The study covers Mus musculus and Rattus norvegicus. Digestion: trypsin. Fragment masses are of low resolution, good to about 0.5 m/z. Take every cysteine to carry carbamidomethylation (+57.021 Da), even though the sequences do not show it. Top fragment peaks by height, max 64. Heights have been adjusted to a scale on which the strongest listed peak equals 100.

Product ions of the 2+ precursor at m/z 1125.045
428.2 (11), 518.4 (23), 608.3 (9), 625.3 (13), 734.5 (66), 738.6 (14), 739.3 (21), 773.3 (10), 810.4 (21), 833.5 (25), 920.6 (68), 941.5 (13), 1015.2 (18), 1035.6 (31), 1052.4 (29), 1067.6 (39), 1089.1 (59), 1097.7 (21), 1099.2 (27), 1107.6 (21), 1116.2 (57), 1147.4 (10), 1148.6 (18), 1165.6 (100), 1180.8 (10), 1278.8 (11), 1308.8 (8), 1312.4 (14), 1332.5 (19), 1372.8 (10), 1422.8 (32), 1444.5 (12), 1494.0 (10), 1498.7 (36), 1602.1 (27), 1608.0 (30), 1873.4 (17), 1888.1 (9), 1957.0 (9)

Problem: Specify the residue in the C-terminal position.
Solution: R, that is, arginine.

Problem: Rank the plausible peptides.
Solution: QNAAEQNANQIFSVSEEITR (very high)

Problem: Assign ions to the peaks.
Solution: {"y4": 518.4, "b6-17": 625.3, "y6": 734.5, "y13-18^2 or b7-18": 738.6, "b7-17": 739.3, "b8-17": 810.4, "y7": 833.5, "y8": 920.6, "b9": 941.5, "b10-17 or y19-18^2": 1052.4, "y9": 1067.6, "precursor-18^2": 1116.2, "b11-17": 1165.6, "y10": 1180.8, "y11": 1308.8, "y12": 1422.8, "y13": 1494.0, "b14-17": 1498.7, "y14": 1608.0, "b18-17": 1957.0}

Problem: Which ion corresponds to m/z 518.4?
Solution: m/z 518.4 is identified as y4, representing the last 4 residues (EITR), charge 1+.

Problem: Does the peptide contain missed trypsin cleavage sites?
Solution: It has none.

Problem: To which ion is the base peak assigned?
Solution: Peak at m/z 1165.6, assigned b11-17: the first 11 residues (QNAAEQNANQI), charge 1+ after loss of ammonia.

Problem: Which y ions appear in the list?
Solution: y4, y6, y7, y8, y9, y10, y11, y12, y13 and y14.